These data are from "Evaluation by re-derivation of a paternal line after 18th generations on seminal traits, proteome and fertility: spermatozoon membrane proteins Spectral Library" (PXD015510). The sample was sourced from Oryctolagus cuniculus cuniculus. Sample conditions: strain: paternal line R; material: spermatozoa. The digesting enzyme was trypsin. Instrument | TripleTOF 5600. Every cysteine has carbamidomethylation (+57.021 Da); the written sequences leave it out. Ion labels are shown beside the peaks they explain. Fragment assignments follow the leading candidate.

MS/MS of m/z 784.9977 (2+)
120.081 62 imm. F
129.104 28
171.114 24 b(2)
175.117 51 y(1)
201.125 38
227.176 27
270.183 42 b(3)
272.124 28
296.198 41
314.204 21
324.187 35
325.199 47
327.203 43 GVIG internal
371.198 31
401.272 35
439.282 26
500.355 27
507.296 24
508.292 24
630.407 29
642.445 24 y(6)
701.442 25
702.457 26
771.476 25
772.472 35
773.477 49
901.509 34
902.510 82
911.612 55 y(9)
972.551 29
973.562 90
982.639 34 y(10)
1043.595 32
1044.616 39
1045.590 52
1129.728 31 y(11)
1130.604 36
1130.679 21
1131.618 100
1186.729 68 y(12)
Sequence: LGVIGFAGLVGLLLAR
Reliability: 90%
Other possibilities: none
Formula: C75H129N19O17; Calculated monoisotopic mass: 1567.9814 Da; Error: -0.3 ppm; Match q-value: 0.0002; Neutral mass: 1567.981 Da; Residues whose order the peaks leave open: L1-G2, G8-V10, G11-A15